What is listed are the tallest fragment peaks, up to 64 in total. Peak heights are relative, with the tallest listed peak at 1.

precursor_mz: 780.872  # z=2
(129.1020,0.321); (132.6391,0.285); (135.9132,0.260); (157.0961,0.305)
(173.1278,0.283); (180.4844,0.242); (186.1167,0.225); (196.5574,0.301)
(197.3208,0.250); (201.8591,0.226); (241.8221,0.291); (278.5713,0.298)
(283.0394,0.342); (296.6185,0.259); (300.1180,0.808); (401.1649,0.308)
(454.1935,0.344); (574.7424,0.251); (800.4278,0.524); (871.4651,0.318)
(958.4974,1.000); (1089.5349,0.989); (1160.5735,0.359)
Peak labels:
800.4278  y6
871.4651  y7 +A
958.4974  y8 +S
1089.5349  y9 +M
1160.5735  y10 +A
300.1180  b3 +PSD
401.1649  b4 +T
454.1935  b5-H2O
157.0961  a2
Leading candidate: PSDTAMSASYLVYR
Confidence: fairly high
Runners-up: none
Mods: none
Backbone bonds with an ion: 6 of 13
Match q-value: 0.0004
Protein match: L-glutamate gamma-semialdehyde dehydrogenase (ALDH4A1, A0A671VPN3)
Location: 15-28
Organism: Sparus aurata
Precursor neutral mass: 1559.729 Da
Order taken from the database: P1-D3, S9-R14

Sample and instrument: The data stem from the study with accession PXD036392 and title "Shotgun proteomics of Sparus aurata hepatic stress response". The sample is from Sparus aurata. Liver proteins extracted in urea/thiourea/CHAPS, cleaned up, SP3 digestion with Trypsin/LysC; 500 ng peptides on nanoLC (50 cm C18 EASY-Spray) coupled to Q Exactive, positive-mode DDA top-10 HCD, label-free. Recorded for this sample: material: liver; trial: overcrowding; time: 54 days. Enzyme used for proteolysis: trypsin. Spectra were acquired on Q Exactive.